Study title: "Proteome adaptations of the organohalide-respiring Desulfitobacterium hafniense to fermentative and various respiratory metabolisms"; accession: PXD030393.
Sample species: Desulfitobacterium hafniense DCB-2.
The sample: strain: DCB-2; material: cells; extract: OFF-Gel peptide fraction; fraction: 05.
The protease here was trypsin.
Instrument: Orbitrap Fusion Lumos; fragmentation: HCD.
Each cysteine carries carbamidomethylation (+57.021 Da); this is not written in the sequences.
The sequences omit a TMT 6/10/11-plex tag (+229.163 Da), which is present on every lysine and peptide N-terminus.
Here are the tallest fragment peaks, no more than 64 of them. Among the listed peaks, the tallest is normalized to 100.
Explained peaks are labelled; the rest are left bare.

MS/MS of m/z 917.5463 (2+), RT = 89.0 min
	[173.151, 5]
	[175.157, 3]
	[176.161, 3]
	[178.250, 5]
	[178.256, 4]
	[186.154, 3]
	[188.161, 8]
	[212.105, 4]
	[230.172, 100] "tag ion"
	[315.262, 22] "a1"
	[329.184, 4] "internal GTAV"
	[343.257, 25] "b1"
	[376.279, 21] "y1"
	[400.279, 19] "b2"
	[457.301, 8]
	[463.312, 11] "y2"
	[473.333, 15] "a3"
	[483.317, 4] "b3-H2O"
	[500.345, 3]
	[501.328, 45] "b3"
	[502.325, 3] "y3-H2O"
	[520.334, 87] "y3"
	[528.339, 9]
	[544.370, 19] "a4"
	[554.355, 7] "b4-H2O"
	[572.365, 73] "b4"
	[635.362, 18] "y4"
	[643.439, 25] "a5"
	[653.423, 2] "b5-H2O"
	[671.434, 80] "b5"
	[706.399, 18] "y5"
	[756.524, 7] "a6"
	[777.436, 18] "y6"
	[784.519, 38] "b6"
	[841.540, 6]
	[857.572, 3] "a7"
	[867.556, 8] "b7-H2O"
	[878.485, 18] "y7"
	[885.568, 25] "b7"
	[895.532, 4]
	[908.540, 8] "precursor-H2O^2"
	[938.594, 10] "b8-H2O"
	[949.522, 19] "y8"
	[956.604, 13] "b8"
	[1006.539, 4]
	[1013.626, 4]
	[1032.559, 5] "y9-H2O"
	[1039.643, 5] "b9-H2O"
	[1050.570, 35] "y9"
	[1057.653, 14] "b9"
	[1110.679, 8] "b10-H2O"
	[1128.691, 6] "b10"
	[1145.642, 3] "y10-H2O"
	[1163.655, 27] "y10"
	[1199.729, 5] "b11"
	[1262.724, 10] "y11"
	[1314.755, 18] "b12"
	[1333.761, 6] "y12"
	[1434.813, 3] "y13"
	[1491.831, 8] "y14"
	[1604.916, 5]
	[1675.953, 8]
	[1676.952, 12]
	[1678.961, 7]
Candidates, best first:
#1 LGTAVITATAADGSK: 99%
Calculated monoisotopic mass: 1833.0613 Da
Precursor error: +9.1 ppm
Cleavages seen: 14 of 14
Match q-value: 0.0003
Protein: Ig domain protein group 2 domain protein (Dhaf_4476, B8FWI0)
Residues: 166-180
Species: Desulfitobacterium hafniense
Neutral mass: 1833.078 Da